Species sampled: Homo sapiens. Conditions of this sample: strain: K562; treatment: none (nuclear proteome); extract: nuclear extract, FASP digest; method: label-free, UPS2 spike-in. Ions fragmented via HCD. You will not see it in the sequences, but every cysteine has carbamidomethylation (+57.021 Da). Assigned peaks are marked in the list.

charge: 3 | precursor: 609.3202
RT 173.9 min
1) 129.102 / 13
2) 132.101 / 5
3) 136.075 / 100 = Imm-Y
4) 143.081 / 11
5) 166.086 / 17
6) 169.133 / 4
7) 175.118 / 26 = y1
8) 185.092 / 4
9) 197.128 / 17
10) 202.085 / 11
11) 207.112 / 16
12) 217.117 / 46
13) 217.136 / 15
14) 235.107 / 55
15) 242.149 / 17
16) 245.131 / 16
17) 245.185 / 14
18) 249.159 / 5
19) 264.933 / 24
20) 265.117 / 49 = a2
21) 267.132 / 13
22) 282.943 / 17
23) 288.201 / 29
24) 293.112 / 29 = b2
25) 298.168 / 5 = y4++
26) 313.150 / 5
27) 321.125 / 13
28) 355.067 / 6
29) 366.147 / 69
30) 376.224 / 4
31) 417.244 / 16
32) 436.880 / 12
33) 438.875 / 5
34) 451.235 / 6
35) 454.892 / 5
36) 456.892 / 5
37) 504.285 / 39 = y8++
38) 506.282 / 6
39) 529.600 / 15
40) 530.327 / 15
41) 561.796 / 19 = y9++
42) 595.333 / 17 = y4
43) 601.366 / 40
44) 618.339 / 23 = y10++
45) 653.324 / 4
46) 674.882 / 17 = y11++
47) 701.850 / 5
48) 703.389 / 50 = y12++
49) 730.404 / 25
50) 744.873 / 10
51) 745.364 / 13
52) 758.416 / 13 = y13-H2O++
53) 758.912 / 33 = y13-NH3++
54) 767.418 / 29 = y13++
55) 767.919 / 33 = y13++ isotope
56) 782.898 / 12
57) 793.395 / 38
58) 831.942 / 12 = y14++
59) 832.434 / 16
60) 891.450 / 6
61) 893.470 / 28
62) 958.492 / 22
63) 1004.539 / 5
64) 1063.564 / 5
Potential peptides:
1. YEQGLIDLAIDTYRR (99%)
Calculated monoisotopic mass: 1824.9370 Da; Precursor error: +1.0 ppm; Intensity explained: 39%; Bond coverage: 9 of 14; Source protein: UDP-N-acetylglucosamine--peptide N-acetylglucosaminyltransferase 110 kDa subunit (OGT, O15294); Protein positions: 270-284; Precursor neutral mass: 1824.939 Da; Residues the ladder does not order: L8-D11, T12-R14